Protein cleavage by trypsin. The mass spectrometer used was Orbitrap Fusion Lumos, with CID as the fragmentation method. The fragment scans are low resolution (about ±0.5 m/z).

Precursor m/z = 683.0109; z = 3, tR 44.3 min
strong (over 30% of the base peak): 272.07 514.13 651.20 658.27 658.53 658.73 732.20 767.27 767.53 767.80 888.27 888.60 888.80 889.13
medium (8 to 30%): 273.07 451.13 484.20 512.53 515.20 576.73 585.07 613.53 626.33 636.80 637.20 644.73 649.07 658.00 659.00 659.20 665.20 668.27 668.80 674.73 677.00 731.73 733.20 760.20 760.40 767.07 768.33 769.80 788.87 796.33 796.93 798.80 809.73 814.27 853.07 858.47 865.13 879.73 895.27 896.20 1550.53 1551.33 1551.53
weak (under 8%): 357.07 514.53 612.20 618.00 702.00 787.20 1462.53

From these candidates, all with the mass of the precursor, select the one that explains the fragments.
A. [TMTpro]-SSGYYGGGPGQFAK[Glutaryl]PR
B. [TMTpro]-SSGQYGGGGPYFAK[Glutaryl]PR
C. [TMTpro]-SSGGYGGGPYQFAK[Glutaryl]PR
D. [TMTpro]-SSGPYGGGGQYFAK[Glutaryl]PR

It is D, [TMTpro]-SSGPYGGGGQYFAK[Glutaryl]PR. Counting the matched b and y ions gives 7 for A, 7 for B, 8 for C and 11 for D.

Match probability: 90%
Labelled peaks: 272.07 (y2), 451.13 (a2), 484.20 (b8^2+), 512.53 (b9^2+ or y7^2+), 514.13 (y3), 576.73 (b10^2+), 585.07 (y4), 618.00 (y11-NH3^2+), 626.33 (y11^2+), 658.73 (b11^2+), 677.00 (prec-H2O^3+), 731.73 (b12^2+), 732.20 (y5), 733.20 (y5 isotope), 767.80 (b13^2+), 796.33 (b5), 888.60 (b14^2+), 895.27 (y6), 1462.53 (b12), 1551.53 (y14-NH3)